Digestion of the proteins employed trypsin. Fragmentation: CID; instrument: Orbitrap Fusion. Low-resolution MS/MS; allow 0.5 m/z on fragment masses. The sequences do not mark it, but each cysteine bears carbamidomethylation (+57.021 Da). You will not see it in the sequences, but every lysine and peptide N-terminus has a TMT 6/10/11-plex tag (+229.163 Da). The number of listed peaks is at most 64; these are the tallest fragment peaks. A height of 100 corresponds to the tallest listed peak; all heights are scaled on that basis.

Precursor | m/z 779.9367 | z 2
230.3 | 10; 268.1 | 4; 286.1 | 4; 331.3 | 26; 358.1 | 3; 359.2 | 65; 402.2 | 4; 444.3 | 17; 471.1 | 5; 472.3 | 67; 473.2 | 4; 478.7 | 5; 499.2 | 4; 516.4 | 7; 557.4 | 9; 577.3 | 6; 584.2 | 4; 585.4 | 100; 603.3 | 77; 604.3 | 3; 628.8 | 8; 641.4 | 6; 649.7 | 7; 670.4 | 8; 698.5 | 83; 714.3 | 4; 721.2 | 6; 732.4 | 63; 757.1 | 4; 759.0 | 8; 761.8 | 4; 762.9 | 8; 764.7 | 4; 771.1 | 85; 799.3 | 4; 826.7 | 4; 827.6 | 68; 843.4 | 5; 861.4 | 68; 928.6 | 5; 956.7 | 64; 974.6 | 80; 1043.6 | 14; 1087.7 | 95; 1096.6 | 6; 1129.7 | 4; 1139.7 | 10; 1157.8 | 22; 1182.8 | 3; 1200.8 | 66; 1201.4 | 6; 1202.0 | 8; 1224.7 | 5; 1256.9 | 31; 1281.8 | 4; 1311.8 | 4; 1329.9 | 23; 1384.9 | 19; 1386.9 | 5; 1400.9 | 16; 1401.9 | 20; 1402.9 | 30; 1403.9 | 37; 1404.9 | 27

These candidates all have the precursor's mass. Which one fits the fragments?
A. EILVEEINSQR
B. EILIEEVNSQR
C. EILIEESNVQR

Candidate C: EILIEESNVQR.

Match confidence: 0.99
Ions assigned:
* 286.1 = y2-NH3
* 331.3 = a1
* 359.2 = b1
* 402.2 = y3
* 444.3 = a2
* 472.3 = b2
* 473.2 = b2 isotope
* 516.4 = y4
* 557.4 = a3
* 585.4 = b3
* 603.3 = y5
* 604.3 = y5 isotope
* 670.4 = a4
* 698.5 = b4
* 714.3 = y6-H2O
* 732.4 = y6
* 771.1 = parent-H2O 2+
* 827.6 = b5
* 843.4 = y7-H2O
* 861.4 = y7
* 928.6 = a6
* 956.7 = b6
* 974.6 = y8
* 1043.6 = b7
* 1087.7 = y9
* 1129.7 = a8
* 1139.7 = b8-H2O
* 1157.8 = b8
* 1182.8 = y10-H2O
* 1200.8 = y10
* 1256.9 = b9
* 1384.9 = b10